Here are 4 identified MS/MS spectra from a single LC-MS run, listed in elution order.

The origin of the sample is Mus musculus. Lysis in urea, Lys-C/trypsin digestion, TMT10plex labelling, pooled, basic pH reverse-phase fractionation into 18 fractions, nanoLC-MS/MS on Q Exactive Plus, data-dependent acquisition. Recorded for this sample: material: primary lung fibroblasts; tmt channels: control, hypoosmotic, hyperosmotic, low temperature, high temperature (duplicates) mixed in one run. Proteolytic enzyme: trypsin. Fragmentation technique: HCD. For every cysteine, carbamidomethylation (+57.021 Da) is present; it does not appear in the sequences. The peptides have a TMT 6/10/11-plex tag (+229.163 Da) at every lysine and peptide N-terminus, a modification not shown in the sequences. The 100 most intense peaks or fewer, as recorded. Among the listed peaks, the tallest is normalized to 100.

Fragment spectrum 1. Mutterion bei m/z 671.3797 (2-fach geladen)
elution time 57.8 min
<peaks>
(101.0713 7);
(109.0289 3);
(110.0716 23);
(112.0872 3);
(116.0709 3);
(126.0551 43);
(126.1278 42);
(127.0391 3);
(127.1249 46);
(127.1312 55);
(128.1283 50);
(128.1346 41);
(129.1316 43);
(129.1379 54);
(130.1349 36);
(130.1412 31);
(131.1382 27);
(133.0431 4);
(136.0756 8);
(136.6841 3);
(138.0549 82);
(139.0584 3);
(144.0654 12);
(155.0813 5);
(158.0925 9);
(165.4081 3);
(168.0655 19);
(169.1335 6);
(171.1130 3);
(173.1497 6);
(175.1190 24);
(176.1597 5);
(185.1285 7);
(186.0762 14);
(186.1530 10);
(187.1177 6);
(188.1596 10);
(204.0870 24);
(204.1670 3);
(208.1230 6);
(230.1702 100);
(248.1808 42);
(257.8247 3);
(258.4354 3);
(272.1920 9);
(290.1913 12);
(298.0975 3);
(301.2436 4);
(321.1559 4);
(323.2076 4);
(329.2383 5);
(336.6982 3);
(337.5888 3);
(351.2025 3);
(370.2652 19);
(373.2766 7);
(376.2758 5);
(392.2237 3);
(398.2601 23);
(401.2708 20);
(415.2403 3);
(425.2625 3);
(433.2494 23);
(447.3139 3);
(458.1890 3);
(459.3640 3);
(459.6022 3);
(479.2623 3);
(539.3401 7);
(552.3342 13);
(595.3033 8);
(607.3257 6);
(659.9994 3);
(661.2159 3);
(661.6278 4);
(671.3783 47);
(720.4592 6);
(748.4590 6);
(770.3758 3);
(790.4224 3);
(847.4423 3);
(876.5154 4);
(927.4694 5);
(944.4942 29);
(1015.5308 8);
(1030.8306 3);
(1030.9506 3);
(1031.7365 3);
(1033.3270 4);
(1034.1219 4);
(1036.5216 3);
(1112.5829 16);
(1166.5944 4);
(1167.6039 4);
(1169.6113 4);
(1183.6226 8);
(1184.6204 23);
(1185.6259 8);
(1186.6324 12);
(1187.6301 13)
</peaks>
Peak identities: y1 at 175.1190, y6 at 790.4224, y7 at 847.4423, y8 at 944.4942, y9 at 1015.5308, b2 at 398.2601, b4 at 552.3342, b6 at 748.4590, b7 at 876.5154, y1-17 at 158.0925, y2-17 at 321.1559, y8-17 at 927.4694, a2 at 370.2652, a6 at 720.4592, precursor^2 at 671.3783, imm(Q) at 101.0713, imm(R-17) at 112.0872, imm(Y) at 136.0756, cleaved tag at 230.1702, reporter at 126.1278, reporter at 127.1249, reporter at 127.1312, reporter at 128.1283, reporter at 128.1346, reporter at 129.1316, reporter at 129.1379, reporter at 130.1349, reporter at 130.1412, reporter at 131.1382
Proposed sequence: PAPGPVQQYR
Estimated confidence: 99%
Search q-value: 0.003; Specificity: one end was not made by the enzyme

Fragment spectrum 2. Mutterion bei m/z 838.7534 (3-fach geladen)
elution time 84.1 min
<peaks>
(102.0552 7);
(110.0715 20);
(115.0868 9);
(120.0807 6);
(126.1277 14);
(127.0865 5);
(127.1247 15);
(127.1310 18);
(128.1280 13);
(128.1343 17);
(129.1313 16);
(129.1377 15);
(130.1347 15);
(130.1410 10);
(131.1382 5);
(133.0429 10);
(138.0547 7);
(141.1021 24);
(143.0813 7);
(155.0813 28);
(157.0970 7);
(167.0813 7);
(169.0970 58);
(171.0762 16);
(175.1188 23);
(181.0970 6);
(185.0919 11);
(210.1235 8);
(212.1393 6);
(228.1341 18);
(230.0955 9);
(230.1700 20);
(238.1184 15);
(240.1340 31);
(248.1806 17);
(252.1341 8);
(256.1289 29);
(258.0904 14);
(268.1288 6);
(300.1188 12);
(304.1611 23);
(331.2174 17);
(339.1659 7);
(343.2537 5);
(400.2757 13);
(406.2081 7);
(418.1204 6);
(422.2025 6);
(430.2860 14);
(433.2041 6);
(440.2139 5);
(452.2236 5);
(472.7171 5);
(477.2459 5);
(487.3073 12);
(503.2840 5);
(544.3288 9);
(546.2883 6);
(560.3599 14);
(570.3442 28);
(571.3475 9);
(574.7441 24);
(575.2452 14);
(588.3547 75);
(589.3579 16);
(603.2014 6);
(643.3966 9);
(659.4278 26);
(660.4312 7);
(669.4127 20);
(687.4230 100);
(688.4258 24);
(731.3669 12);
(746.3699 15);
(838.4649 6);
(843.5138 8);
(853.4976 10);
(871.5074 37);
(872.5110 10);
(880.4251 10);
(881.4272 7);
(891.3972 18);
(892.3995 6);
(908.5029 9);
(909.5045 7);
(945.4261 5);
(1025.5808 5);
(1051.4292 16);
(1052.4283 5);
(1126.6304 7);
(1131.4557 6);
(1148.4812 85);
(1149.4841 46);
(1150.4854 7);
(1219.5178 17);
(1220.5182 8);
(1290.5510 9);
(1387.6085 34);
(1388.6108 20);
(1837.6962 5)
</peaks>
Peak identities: y1 at 175.1188, y2 at 304.1611, y3 at 433.2041, y4 at 546.2883, y6 at 731.3669, y7 at 891.3972, y8 at 1051.4292, y9 at 1148.4812, y9^2 at 574.7441, y10 at 1219.5178, y11 at 1290.5510, y12 at 1387.6085, b1 at 331.2174, b2 at 430.2860, b3 at 487.3073, b4 at 588.3547, b5 at 687.4230, b7 at 871.5074, b9 at 1025.5808, b10 at 1126.6304, y9-17 at 1131.4557, b4-18 at 570.3442, b5-18 at 669.4127, b7-18 at 853.4976, a4 at 560.3599, a5 at 659.4278, a7 at 843.5138, internal AA-28 at 115.0868, internal PG-28 at 127.0865, internal PA-28 at 141.1021, internal AA at 143.0813, internal PG at 155.0813, internal VG at 157.0970, internal PS-18 at 167.0813, internal PA at 169.0970, internal PS at 185.0919, internal PC-28 at 230.0955, internal PGT-18 at 238.1184, internal PAA at 240.1340, internal PGT at 256.1289, internal PC at 258.0904, internal PSPG at 339.1659, internal PCC at 418.1204, internal PSPGT at 440.2139, internal PCCGQ at 603.2014, imm(E) at 102.0552, imm(C(cam)) at 133.0429, cleaved tag at 230.1700, reporter at 126.1277, reporter at 127.1247, reporter at 127.1310, reporter at 128.1280, reporter at 128.1343, reporter at 129.1313, reporter at 129.1377, reporter at 130.1347, reporter at 130.1410, reporter at 131.1382, b4-18 isotope at 571.3475, y9^2 isotope at 575.2452, b4 isotope at 589.3579, a5 isotope at 660.4312, b5 isotope at 688.4258, b7 isotope at 872.5110, y7 isotope at 892.3995, y8 isotope at 1052.4283, y9 isotope at 1149.4841, y9 2nd isotope at 1150.4854, y10 isotope at 1220.5182, y12 isotope at 1388.6108
Proposed sequence: TVGTVPSPGTPAAPCCGQLEER at M+1
Estimated confidence: 99%
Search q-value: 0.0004

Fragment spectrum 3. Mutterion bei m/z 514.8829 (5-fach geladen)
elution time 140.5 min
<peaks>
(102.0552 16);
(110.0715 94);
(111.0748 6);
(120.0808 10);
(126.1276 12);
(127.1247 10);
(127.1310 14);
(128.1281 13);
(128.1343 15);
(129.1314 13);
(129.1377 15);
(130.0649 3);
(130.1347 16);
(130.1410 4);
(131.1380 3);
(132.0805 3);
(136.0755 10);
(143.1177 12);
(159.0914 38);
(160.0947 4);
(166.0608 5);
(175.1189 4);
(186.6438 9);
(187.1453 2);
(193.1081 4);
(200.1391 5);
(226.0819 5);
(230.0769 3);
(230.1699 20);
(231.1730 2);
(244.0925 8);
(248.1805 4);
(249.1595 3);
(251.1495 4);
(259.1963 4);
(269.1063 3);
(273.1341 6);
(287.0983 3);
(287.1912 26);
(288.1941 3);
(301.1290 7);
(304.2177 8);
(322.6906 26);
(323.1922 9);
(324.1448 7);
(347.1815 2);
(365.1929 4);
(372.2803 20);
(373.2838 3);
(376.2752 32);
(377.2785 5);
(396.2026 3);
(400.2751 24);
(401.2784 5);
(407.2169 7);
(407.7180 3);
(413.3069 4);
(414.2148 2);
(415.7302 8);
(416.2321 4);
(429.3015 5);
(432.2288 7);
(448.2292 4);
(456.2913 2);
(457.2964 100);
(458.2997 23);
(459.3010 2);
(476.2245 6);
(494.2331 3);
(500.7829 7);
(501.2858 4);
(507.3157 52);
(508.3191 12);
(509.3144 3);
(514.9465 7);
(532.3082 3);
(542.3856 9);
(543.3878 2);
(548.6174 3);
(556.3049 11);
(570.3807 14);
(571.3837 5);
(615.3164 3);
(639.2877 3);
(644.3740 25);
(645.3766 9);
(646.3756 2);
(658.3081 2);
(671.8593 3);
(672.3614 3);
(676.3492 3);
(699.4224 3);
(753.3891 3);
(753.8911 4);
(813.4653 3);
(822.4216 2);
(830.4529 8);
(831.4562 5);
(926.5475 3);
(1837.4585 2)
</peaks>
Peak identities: y1 at 376.2752, y2 at 507.3157, y3 at 644.3740, y3^2 at 322.6906, y4 at 830.4529, y4^2 at 415.7302, y6^2 at 500.7829, y8^2 at 615.3164, y9^2 at 671.8593, y10^2 at 753.3891, b1 at 287.1912, b2 at 400.2751, b3 at 457.2964, b4 at 570.3807, b5 at 699.4224, b6 at 813.4653, b7 at 926.5475, b8^2 at 532.3082, y4-17^2 at 407.2169, a1 at 259.1963, a2 at 372.2803, a3 at 429.3015, a4 at 542.3856, internal EN-18 at 226.0819, internal ND at 230.0769, internal EN at 244.0925, internal IH at 251.1495, internal HM at 269.1063, internal HY-28 at 273.1341, internal NDG at 287.0983, internal HY at 301.1290, internal WH at 324.1448, internal NIH at 365.1929, internal IHY at 414.2148, internal ENIH at 494.2331, imm(E) at 102.0552, imm(H) at 110.0715, imm(Y) at 136.0755, imm(W) at 159.0914, cleaved tag at 230.1699, reporter at 126.1276, reporter at 127.1247, reporter at 127.1310, reporter at 128.1281, reporter at 128.1343, reporter at 129.1314, reporter at 129.1377, reporter at 130.1347, reporter at 130.1410, reporter at 131.1380, imm(H) isotope at 111.0748, imm(W) isotope at 160.0947, cleaved tag isotope at 231.1730, b1 isotope at 288.1941, y3^2 isotope at 323.1922, a2 isotope at 373.2838, y1 isotope at 377.2785, b2 isotope at 401.2784, y4-17^2 isotope at 407.7180, y4^2 isotope at 416.2321, b3 isotope at 458.2997, b3 2nd isotope at 459.3010, y6^2 isotope at 501.2858, y2 isotope at 508.3191, a4 isotope at 543.3878, b4 isotope at 571.3837, y3 isotope at 645.3766, y3 2nd isotope at 646.3756, y9^2 isotope at 672.3614, y10^2 isotope at 753.8911, y4 isotope at 831.4562
Proposed sequence: GIGIENIHYLNDGLWHMK at M+2
Estimated confidence: 99%
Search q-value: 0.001

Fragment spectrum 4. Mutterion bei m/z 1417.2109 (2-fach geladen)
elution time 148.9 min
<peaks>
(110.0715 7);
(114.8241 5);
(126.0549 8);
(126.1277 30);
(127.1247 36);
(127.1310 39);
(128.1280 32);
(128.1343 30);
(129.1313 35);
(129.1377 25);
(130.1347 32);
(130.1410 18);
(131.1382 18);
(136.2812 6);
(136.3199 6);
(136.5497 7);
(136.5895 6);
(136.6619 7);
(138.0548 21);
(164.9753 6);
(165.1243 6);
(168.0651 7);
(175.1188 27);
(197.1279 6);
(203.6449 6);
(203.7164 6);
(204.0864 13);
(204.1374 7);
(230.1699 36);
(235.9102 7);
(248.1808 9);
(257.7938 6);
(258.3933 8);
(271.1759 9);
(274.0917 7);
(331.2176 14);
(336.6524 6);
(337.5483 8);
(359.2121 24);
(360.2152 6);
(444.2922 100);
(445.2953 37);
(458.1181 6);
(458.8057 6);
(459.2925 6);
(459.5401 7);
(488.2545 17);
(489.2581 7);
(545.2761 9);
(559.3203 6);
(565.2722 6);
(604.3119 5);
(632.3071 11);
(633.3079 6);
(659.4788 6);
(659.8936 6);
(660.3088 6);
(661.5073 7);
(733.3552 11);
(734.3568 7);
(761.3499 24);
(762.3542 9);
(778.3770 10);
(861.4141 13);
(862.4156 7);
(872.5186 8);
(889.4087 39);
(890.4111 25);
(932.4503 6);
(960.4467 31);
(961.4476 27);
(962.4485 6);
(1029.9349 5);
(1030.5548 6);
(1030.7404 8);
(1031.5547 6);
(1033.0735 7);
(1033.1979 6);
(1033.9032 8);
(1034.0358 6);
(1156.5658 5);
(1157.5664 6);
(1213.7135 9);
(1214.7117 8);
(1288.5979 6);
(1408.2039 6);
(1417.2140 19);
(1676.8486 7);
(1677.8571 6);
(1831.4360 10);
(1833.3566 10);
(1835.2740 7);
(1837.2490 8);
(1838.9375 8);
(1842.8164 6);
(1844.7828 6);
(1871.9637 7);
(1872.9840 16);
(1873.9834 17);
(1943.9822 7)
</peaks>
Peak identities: y1 at 175.1188, y4 at 444.2922, y5 at 559.3203, y8 at 872.5186, y11 at 1213.7135, y17 at 1871.9637, b1 at 359.2121, b2 at 488.2545, b3 at 545.2761, b4 at 632.3071, b5 at 761.3499, b6 at 889.4087, b7 at 960.4467, b9 at 1156.5658, y2-17 at 271.1759, b15-18 at 1842.8164, a1 at 331.2176, a4 at 604.3119, a5 at 733.3552, a6 at 861.4141, a7 at 932.4503, cleaved tag at 230.1699, reporter at 126.1277, reporter at 127.1247, reporter at 127.1310, reporter at 128.1280, reporter at 128.1343, reporter at 129.1313, reporter at 129.1377, reporter at 130.1347, reporter at 130.1410, reporter at 131.1382, b1 isotope at 360.2152, y4 isotope at 445.2953, b2 isotope at 489.2581, b4 isotope at 633.3079, a5 isotope at 734.3568, b5 isotope at 762.3542, a6 isotope at 862.4156, b6 isotope at 890.4111, b7 isotope at 961.4476, b7 2nd isotope at 962.4485, b9 isotope at 1157.5664, y11 isotope at 1214.7117
Proposed sequence: EEGSEQAPVMSEDELVSIIDGVLR at M+2
Estimated confidence: 99%
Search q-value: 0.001